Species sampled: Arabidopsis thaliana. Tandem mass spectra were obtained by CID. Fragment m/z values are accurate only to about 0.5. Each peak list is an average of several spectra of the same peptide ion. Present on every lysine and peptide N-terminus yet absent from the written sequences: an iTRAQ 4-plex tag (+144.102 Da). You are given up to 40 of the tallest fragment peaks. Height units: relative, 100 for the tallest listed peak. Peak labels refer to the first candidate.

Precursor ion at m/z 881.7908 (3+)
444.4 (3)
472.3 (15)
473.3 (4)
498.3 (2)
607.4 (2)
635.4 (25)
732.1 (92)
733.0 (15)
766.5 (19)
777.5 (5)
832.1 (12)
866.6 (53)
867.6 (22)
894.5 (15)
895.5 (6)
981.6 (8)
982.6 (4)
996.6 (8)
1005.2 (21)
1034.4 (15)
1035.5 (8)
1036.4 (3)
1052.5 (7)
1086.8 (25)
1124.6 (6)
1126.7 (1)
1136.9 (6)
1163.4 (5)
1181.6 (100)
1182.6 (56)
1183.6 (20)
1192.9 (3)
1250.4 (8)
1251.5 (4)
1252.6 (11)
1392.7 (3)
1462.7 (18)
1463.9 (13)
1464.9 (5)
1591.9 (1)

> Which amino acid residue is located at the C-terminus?
Lysine, written K.

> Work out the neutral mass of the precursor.
The calculation (m/z − 1.00728) × 3 returns 2642.351 Da.

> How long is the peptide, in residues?
It contains 21 residues.

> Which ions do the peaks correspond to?
| m/z | ion |
|---|---|
| 444.4 | a3 |
| 472.3 | b3 |
| 473.3 | b3 iso1 |
| 498.3 | y7++ |
| 607.4 | a4 |
| 635.4 | b4 |
| 732.1 | y12++ or b12++ |
| 766.5 | b5 |
| 832.1 | y14++ |
| 866.6 | y6 |
| 867.6 | y6 iso1 |
| 894.5 | b6 |
| 895.5 | b6 iso1 |
| 981.6 | b7 |
| 982.6 | b7 iso1 |
| 1005.2 | y17++ |
| 1034.4 | b8-H2O |
| 1052.5 | b8 |
| 1086.8 | y18++ |
| 1124.6 | y8 |
| 1181.6 | b9 or y9 |
| 1192.9 | y20++ |
| 1252.6 | y10 |
| 1462.7 | b12 or y12 |
| 1591.9 | y13 |

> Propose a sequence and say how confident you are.
DIVYMQSAEPLAGEEPEVLHK
How sure: 0.99

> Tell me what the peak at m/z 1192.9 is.
m/z 1192.9 is identified as y20++, representing the last 20 residues (IVYMQSAEPLAGEEPEVLHK), charge 2+.